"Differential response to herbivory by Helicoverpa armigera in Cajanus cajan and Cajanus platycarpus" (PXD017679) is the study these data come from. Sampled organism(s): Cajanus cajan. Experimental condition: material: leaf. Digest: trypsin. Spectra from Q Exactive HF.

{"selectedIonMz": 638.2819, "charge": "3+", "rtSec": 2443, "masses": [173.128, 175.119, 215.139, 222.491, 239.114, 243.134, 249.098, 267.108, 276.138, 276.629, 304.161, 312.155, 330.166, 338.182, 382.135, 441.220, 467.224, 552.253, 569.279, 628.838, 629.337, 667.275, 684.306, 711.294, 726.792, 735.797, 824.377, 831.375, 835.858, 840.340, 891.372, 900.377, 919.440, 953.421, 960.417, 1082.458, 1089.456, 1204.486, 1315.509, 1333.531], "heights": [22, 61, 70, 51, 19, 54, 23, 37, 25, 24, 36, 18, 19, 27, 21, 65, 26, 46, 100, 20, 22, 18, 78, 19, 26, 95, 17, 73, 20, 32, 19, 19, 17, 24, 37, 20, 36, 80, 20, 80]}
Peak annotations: 175.119 is y1 | 304.161 is y2 | 441.220 is y3 | 569.279 is y4 | 684.306 is y5 | 831.375 is y6 | 960.417 is y7 | 1089.456 is y8 | 1204.486 is y9 | 1333.531 is y10 | 735.797 is y11(2+) | 835.858 is y13(2+) | 900.377 is y14(2+) | 243.134 is b2 | 330.166 is b3 | 824.377 is b7 | 953.421 is b8 | 1082.458 is b9 | 552.253 is y4-NH3 | 276.629 is y4-NH3(2+) | 1315.509 is y10-H2O | 726.792 is y11-H2O(2+) | 891.372 is y14-H2O(2+) | 312.155 is b3-H2O | 215.139 is a2 | 239.114 is int(HE-CO) | 249.098 is int(HE-H2O) | 267.108 is int(HE) | 338.182 is int(SLH) | 382.135 is int(HED) | 467.224 is int(ESLH)
Top candidate: IESLHEDEEFDQHQ[Deamidated]R - confident
Modifications: deamidation on Q14
Chemical formula: C80H117N23O32
Monoisotopic mass: 1911.8235 Da
Precursor error: +0.2 ppm
Share of listed intensity explained: 85%
Cleavages seen: 14 of 14
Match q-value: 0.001
Species: Cajanus cajan
Order not fixed by the main ion series: none